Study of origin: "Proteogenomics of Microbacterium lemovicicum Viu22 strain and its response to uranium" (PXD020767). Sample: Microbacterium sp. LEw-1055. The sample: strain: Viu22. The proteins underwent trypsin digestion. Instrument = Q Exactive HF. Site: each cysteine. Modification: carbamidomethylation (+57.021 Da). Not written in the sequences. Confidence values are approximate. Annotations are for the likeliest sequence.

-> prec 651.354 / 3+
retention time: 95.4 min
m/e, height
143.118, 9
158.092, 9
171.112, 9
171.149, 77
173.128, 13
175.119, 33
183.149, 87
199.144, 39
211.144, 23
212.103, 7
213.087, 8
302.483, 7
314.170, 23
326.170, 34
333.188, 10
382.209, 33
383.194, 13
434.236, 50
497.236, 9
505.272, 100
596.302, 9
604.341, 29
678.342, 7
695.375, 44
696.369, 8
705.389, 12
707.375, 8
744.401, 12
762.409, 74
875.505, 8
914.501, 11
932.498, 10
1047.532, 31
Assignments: 143.118 is LG-CO internal; 158.092 is y1-NH3; 171.112 is LG internal; 171.149 is a2; 175.119 is y1; 183.149 is PL-CO internal; 199.144 is b2; 211.144 is PL internal; 212.103 is NP internal; 213.087 is DP internal; 314.170 is b3; 326.170 is DPL internal; 333.188 is y3; 382.209 is PLGN internal; 383.194 is DPLG internal; 434.236 is y4; 505.272 is y5; 604.341 is y6; 678.342 is b7-NH3; 695.375 is b7; 705.389 is y7; 744.401 is y8-H2O; 762.409 is y8; 914.501 is y10-H2O; 1047.532 is y11
Peptide: VVDPLGNPIDGLGTVATTGR - high, 99%
Molecular formula: C84H142N24O29; Intensity explained: 92%; Precursor neutral mass: 1951.040 Da; Order not shown by the fragments: P4-N7, P8-I9, D10-L12, T18-G19